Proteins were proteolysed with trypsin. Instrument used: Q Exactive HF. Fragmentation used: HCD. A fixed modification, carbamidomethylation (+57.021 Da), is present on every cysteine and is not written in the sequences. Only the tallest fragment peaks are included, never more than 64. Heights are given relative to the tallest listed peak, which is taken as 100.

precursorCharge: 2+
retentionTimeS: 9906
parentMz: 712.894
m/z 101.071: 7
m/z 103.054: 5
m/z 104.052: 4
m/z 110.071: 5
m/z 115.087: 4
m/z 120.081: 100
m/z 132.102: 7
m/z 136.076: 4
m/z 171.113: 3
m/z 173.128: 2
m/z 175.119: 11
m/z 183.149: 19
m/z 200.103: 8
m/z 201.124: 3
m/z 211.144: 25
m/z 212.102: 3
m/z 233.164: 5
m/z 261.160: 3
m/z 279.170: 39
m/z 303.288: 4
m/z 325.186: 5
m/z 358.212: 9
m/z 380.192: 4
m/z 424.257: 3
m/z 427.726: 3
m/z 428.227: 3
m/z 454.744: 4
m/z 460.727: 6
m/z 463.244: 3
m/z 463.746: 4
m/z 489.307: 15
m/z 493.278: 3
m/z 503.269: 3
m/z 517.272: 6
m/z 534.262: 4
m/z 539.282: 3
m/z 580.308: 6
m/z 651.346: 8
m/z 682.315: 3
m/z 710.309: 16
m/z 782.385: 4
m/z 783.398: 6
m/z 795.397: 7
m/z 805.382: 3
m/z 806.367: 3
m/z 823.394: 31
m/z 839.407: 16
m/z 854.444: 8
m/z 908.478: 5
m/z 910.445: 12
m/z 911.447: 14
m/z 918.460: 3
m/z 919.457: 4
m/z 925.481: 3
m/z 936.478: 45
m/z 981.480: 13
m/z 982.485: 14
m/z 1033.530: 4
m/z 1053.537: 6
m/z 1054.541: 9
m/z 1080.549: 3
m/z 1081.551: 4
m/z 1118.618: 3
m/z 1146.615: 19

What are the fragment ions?
120.081 F immonium | 936.478 b8 | 279.170 y2 | 823.394 b7 | 211.144 LP internal | 183.149 LP-CO internal | 1146.615 b10 | 710.309 b6 | 489.307 y4 | 358.212 PLF internal | 795.397 a7 | 132.102 y1 | 517.272 b9(2+) | 110.071 H immonium | 908.478 a8 | 919.457 b8-NH3 | 1033.530 b9 | 380.192 IEH internal | 261.160 y2-H2O | 1118.618 a10 | 682.315 a6 | 918.460 b8-H2O | 493.278 IEHL internal | 805.382 b7-H2O | 806.367 b7-NH3

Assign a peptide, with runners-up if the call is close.
* DNTIEHLLPLFL (0.98)

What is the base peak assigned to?
m/z 120.081, ion F immonium, the immonium ion of phenylalanine.

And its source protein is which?
Serine/threonine-protein phosphatase 2A 65 kDa regulatory subunit A alpha isoform (PPP2R1A, P30153), residues 359 to 370.

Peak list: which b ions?
b6, b7, b8, b9 and b10.

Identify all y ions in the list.
y1, y2 and y4.